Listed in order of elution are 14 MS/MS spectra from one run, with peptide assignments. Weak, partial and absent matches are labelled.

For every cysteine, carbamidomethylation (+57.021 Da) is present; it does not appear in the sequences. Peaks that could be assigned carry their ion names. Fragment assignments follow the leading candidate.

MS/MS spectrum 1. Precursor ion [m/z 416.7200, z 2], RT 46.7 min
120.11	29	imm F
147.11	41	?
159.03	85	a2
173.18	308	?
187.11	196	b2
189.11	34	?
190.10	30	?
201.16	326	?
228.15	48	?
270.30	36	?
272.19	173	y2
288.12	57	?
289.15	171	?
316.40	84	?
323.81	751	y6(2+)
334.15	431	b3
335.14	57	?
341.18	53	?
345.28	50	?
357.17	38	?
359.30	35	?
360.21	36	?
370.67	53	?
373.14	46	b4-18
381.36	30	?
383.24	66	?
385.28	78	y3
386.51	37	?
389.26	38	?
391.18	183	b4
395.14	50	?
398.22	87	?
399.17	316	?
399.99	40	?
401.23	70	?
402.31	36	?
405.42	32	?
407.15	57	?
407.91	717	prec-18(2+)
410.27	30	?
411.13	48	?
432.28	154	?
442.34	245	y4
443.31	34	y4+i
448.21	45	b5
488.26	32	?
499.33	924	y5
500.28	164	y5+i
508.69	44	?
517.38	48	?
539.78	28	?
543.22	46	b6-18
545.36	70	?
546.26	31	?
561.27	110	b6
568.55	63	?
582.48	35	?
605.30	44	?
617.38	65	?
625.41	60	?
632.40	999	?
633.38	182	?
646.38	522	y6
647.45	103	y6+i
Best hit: DAFGGLPR (confident)
Theoretical neutral mass: 831.4239 Da; Protein: Carboxypeptidase N subunit 2 (CPN2, P22792); Location: 91-98; Neutral mass: 831.425 Da

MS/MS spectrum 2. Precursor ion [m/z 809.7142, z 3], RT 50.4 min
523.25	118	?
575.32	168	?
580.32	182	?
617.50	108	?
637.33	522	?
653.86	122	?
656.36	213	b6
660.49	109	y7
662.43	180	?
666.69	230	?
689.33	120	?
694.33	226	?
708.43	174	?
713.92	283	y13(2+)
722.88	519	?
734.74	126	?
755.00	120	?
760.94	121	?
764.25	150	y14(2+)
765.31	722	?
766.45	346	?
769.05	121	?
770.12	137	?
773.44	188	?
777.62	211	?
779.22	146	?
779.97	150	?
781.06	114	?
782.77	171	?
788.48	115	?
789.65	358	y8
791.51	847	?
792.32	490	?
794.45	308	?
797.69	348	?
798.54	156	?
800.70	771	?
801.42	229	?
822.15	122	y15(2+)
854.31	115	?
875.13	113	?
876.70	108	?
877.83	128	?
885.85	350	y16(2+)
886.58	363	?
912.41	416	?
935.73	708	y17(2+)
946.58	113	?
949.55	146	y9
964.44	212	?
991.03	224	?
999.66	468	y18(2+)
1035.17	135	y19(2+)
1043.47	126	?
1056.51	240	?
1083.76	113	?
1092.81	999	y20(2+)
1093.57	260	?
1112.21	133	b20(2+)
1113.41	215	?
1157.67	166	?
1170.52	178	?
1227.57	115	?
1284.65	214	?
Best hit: IEDAQVQDTGRYTCEATNVAGK selected as M+1 (confident)
Theoretical neutral mass: 2425.1180 Da; Protein: Hemicentin-1 (HMCN1, Q96RW7); Location: 2161-2182; Neutral mass: 2426.121 Da (M+1 peak)

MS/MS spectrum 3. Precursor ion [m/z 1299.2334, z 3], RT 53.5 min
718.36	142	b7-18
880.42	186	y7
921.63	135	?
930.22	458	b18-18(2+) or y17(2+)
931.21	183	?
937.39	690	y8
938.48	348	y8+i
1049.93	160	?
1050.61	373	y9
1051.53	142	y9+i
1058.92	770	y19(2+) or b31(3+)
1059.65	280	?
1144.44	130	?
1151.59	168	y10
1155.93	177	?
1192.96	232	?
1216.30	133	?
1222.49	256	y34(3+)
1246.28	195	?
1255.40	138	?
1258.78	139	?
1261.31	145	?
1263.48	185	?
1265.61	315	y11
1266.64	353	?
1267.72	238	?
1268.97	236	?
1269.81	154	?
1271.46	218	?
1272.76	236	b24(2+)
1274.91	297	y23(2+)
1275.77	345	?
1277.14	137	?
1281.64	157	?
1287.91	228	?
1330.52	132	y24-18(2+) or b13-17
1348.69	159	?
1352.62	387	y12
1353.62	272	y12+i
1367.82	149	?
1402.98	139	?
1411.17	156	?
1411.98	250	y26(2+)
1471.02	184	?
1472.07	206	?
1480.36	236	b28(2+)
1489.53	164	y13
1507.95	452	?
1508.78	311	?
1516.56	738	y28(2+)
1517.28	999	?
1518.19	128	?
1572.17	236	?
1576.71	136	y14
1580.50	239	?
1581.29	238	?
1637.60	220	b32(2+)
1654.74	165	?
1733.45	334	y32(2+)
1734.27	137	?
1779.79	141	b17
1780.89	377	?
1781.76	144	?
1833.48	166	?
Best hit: ACAQGTFKPLSGEGSCQPCPAN(+0.98)SHSNTIGSAVCQCR (leaning); or ACAQGTFKPLSGEGSCQPCPANSHSNTIGSAVCQCR selected as M+1 (doubtful); or ACAQGTFKPLSGEGSCQ(+0.98)PCPANSHSNTIGSAVCQCR (doubtful)
Protein: Ephrin type-B receptor 4 (EPHB4, P54760); Location: 270-305; Neutral mass: 3894.678 Da

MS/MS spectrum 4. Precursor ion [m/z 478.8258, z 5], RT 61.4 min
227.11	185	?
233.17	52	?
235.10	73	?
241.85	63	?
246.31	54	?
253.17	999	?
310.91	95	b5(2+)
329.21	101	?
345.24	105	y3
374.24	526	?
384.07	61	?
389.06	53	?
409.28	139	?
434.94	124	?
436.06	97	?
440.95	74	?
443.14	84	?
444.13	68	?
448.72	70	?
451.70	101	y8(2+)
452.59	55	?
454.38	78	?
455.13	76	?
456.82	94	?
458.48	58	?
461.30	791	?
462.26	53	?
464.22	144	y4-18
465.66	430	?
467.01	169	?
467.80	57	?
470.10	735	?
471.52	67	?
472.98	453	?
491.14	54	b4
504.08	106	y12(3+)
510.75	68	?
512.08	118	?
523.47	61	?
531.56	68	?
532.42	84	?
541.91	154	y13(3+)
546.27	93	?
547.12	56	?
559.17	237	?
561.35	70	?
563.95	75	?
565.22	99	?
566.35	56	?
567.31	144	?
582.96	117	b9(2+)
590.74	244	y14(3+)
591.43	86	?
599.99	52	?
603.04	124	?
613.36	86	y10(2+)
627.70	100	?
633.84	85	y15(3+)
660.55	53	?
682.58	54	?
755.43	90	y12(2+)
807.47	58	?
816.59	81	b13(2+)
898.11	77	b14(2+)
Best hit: HSEHEFLFHYCGSYLHAVR selected as M+1 (confident)
Theoretical neutral mass: 2388.0858 Da; Protein: Arylsulfatase F (ARSF, P54793); Location: 439-457; Neutral mass: 2389.093 Da (M+1 peak)

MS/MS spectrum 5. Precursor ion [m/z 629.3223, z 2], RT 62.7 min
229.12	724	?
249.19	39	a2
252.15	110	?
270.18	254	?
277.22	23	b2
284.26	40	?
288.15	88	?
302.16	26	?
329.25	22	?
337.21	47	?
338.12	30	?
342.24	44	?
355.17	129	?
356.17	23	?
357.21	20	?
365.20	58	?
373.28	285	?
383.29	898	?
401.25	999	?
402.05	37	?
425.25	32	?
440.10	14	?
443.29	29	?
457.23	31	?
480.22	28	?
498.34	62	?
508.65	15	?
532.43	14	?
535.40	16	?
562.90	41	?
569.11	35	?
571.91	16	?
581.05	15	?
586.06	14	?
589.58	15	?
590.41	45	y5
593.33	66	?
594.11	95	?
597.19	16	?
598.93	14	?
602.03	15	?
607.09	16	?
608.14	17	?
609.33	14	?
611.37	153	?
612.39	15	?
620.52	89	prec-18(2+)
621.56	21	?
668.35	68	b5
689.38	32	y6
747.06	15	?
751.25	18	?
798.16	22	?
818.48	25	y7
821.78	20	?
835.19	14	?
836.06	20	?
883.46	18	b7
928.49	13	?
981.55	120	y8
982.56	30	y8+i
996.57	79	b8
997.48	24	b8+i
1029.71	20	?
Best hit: YLYEVSQLKD (confident)
Theoretical neutral mass: 1256.6289 Da; Protein: Cytosolic non-specific dipeptidase (CNDP2, Q96KP4); Location: 466-475; Neutral mass: 1256.630 Da

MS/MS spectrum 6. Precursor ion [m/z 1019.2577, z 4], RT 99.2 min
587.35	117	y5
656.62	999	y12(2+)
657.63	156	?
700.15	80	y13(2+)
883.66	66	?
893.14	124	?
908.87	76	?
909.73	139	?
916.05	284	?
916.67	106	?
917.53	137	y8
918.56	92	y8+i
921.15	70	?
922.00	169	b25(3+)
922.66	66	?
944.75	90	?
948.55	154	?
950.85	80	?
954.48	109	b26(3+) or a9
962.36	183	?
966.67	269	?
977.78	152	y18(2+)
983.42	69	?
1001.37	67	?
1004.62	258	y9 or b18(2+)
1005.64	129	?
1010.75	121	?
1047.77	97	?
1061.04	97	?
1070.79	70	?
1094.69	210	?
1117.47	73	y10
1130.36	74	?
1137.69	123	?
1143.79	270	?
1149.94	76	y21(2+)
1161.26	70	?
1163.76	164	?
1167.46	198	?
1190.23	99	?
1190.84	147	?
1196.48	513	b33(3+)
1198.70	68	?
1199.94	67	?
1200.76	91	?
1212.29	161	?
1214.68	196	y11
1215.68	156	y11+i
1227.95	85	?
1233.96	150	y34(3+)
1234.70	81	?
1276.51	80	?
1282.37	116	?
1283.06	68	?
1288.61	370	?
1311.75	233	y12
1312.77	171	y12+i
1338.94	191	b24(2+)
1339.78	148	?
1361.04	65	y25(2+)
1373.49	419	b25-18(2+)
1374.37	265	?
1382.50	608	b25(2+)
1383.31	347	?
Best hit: VLYLSAFTSKDEGTYTCALHHSGHSPPISSQN(+0.98)VTVLR (leaning); or VLYLSAFTSKDEGTYTCALHHSGHSPPISSQ(+0.98)NVTVLR (doubtful)
Positional isomers that this scan does not fully resolve.
Protein: Thy-1 membrane glycoprotein (THY1, P04216); Location: 88-124; Neutral mass: 4073.002 Da

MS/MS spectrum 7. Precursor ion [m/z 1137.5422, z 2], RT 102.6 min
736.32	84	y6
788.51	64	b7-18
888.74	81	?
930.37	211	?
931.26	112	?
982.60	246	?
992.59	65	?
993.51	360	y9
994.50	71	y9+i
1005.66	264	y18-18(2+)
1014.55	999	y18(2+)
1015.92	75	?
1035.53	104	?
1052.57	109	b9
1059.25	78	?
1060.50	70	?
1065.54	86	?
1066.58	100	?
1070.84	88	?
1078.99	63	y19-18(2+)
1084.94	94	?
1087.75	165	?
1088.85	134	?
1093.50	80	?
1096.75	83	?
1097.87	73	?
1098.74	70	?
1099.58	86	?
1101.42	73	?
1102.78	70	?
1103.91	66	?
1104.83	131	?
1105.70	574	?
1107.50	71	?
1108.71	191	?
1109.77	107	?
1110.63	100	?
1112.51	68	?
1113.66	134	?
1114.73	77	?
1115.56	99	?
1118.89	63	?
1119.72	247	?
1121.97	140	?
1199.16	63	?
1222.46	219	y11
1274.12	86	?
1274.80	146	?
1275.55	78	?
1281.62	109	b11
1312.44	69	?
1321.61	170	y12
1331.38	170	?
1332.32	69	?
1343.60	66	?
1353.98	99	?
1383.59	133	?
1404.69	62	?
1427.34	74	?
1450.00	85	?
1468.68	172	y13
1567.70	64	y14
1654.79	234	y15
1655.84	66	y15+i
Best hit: VFPYISVM(+15.99)VNN(+0.98)GSLSYDHSK (fairly confident)
Theoretical neutral mass: 2273.0674 Da; Protein: Vesicular integral-membrane protein VIP36 (LMAN2, Q12907); Location: 173-192; Neutral mass: 2273.070 Da

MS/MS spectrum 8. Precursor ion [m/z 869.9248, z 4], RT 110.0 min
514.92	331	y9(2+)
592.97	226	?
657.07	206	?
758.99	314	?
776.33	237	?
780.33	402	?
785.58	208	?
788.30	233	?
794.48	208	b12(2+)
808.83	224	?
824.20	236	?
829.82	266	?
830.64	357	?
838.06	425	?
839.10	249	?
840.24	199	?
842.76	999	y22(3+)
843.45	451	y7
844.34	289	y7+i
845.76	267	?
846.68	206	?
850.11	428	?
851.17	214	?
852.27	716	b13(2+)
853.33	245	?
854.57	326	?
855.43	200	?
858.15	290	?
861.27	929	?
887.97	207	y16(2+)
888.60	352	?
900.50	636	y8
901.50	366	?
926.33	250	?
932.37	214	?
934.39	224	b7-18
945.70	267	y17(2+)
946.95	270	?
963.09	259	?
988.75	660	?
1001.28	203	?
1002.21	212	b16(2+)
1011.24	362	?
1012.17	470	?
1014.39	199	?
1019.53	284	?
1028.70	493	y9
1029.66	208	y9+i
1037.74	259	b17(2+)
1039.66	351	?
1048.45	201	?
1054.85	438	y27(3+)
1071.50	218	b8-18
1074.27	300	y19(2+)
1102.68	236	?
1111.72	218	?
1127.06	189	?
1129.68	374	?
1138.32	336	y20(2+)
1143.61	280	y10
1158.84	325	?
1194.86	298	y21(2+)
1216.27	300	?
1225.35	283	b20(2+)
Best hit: EWEKELHHLQEQN(+0.98)VSNAFLDKGEFYIGSK (tentative); or EWEKELHHLQEQNVSN(+0.98)AFLDKGEFYIGSK (doubtful); or EWEKELHHLQEQ(+0.98)NVSNAFLDKGEFYIGSK (doubtful); or EWEKELHHLQ(+0.98)EQNVSNAFLDKGEFYIGSK (doubtful)
Positional isomers that this scan does not fully resolve.
Protein: Ceruloplasmin (CP, P00450); Location: 750-778; Neutral mass: 3475.670 Da

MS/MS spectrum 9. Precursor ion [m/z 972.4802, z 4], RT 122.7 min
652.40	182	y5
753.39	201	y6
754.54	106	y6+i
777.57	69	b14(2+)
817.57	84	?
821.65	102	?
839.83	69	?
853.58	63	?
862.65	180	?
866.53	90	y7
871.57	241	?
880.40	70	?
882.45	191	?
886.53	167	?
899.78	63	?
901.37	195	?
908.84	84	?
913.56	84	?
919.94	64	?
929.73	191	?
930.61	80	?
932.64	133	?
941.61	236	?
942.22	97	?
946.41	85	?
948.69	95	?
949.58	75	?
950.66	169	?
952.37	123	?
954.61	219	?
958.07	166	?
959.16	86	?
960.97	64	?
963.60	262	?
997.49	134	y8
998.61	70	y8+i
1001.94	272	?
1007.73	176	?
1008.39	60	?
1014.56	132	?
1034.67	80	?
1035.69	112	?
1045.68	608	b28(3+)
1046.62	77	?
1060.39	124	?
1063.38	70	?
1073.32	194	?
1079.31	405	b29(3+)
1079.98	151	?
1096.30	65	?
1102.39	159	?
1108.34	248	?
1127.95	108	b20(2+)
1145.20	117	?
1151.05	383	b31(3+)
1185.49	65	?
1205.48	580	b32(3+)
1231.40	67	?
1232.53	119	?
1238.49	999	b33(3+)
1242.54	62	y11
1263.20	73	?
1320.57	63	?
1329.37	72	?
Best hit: REHSLIKPYQ(+0.98)GVGSSSMPLWDFQGSTMLTSQYVR (doubtful); or REHSLIKPYQGVGSSSMPLWDFQ(+0.98)GSTMLTSQYVR (doubtful)
Positional isomers that this scan does not fully resolve.
Neutral mass: 3885.892 Da

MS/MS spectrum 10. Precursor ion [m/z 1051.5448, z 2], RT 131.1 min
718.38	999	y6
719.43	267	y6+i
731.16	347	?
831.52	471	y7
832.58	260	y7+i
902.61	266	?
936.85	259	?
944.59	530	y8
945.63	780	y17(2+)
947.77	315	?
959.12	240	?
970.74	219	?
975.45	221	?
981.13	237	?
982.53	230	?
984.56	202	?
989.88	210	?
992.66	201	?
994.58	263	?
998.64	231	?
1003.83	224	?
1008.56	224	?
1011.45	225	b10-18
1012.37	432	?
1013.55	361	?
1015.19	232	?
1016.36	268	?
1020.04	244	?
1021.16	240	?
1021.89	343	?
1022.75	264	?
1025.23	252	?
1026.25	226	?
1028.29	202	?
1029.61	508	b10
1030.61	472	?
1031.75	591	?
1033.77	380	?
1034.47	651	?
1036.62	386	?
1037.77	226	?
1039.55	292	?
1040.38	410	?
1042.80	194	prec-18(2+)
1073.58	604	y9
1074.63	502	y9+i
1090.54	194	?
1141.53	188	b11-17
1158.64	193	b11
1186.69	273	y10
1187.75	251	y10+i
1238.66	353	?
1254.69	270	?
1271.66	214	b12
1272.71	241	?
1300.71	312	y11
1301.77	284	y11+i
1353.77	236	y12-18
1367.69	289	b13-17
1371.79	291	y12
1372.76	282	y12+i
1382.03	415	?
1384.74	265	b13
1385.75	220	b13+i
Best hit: VLSN(+0.98)NSDANLELINTWVAK (tentative); or VLSNN(+0.98)SDANLELINTWVAK (doubtful)
Positional isomers that this scan does not fully resolve.
Neutral mass: 2101.075 Da

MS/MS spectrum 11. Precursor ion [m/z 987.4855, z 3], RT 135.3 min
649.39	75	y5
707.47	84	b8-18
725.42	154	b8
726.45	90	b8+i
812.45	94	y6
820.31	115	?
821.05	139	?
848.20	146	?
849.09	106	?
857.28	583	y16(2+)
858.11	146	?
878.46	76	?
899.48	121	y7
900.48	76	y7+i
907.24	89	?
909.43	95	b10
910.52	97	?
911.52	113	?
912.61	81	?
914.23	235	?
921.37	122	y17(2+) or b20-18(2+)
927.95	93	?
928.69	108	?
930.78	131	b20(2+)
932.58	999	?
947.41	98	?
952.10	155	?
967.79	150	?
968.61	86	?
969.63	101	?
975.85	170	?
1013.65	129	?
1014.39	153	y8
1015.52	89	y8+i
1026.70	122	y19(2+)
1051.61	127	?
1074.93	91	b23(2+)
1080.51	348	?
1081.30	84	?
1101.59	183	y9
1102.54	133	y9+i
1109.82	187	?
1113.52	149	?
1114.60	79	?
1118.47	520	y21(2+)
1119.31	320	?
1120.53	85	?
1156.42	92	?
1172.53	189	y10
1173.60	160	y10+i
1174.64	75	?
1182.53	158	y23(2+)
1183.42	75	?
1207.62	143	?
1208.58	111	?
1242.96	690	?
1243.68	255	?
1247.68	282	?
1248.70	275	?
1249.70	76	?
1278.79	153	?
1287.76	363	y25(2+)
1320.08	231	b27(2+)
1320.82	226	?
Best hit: N(+0.98)ASLPLGAPSPLQ(+0.98)PATGDVASDSYNNVFR (leaning)
Neutral mass: 2959.435 Da

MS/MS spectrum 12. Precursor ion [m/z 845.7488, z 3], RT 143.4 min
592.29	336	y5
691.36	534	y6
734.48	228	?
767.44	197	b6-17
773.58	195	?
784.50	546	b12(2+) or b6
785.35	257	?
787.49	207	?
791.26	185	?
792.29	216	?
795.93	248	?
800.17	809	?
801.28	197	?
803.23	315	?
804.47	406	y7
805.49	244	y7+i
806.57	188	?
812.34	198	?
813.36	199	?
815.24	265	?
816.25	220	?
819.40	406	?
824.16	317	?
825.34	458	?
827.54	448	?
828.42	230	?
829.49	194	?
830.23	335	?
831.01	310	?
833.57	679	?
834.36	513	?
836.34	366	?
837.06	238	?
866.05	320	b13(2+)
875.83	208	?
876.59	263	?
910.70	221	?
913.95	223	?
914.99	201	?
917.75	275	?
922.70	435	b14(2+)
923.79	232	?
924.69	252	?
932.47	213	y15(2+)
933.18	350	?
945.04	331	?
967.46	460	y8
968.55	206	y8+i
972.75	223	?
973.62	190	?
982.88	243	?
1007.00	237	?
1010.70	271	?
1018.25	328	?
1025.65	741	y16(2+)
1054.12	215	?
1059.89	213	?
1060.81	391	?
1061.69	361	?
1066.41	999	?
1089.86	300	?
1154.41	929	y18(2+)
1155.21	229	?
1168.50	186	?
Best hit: LNWAWISFEKEYYLVNEDSK selected as M+1 (confident)
Theoretical neutral mass: 2533.2165 Da; Protein: FRAS1-related extracellular matrix protein 2 (FREM2, Q5SZK8); Location: 1766-1785; Neutral mass: 2534.225 Da (M+1 peak)

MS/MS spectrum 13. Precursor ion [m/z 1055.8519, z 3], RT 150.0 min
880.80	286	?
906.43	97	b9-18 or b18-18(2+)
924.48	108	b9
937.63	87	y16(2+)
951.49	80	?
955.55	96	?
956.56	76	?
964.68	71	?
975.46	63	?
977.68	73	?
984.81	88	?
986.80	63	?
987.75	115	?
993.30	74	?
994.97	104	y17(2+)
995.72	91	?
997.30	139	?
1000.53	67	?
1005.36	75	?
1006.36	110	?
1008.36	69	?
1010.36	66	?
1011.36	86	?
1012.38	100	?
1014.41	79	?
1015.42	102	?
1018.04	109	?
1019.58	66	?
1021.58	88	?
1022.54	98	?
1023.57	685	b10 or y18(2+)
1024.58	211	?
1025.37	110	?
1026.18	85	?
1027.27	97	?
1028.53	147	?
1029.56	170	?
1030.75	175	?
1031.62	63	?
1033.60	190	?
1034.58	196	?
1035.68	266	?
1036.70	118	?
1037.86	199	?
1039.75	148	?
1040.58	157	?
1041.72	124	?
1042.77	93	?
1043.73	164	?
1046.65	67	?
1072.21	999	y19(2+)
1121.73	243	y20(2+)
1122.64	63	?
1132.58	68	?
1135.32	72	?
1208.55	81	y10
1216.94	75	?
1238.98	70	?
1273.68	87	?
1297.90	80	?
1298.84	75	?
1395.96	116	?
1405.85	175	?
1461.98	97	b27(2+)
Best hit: N(+0.98)HSALITSVVPGDYDGDSQM(+15.99)DVLLTYLPK (tentative); or N(+0.98)HSALITSVVP(+15.99)GDYDGDSQMDVLLTYLPK (doubtful)
Positional isomers that this scan does not fully resolve.
Neutral mass: 3164.534 Da

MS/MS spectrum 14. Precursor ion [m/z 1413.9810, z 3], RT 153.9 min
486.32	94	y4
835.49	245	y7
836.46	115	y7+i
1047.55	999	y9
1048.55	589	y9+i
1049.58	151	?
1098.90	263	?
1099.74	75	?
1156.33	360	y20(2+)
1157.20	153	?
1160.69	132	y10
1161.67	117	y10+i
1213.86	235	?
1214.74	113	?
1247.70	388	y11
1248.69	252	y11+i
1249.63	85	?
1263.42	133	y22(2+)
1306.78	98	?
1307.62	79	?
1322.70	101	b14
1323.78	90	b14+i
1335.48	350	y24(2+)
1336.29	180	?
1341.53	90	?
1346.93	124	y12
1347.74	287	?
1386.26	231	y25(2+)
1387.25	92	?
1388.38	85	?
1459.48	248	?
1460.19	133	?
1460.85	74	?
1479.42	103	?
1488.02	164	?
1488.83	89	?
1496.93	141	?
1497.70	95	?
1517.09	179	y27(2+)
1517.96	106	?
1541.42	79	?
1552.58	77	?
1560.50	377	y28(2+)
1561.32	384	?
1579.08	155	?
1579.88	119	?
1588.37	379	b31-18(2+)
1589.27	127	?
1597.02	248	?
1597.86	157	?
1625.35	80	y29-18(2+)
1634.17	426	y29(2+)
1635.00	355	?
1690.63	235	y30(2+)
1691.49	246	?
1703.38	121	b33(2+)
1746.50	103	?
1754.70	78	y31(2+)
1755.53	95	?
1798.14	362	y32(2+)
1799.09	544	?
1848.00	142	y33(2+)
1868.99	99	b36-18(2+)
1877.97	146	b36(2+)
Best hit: SLGSGGSVSQLFSN(+0.98)FTGSVDDRGTCQ(+0.98)CSVSLPDTTFPVDR (fairly confident)
Theoretical neutral mass: 4238.9008 Da; Protein: Olfactomedin-4 (OLFM4, Q6UX06); Location: 59-98; Neutral mass: 4238.921 Da

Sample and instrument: The material is from Homo sapiens. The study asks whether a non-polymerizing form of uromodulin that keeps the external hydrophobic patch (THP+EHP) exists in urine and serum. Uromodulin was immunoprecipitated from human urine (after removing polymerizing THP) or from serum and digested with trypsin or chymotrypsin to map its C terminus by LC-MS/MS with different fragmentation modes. Recorded for this sample: method: Orbitrap Fusion Lumos, trypsin digest, CID. Proteins were proteolysed with trypsin. How were the ions fragmented? By CID. Fragments were measured at unit resolution, so match them within 0.5 m/z.